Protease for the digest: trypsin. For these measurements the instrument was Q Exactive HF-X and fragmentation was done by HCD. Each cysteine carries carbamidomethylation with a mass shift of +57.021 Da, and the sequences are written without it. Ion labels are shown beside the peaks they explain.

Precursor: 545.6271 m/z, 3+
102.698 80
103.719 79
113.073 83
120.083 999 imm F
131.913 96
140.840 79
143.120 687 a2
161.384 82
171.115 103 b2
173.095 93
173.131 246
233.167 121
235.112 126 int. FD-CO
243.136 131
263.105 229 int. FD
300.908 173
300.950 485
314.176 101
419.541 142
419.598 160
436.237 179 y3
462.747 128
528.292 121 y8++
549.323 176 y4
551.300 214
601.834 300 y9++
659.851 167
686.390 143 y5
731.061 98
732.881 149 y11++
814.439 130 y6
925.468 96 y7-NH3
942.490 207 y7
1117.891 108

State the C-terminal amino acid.
It is arginine (R).

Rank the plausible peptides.
GLFDFIQQHLFNR - 99%

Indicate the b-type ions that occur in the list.
b2.

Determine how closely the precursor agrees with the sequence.
Calc. m/z 545.6194, error +14.0 ppm.

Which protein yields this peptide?
Helix-turn-helix domain-containing protein (MX635_13070, A0AAW8RGL2, Carnobacterium divergens), residues 488 to 500 (not unique: other genes encoding it, 1).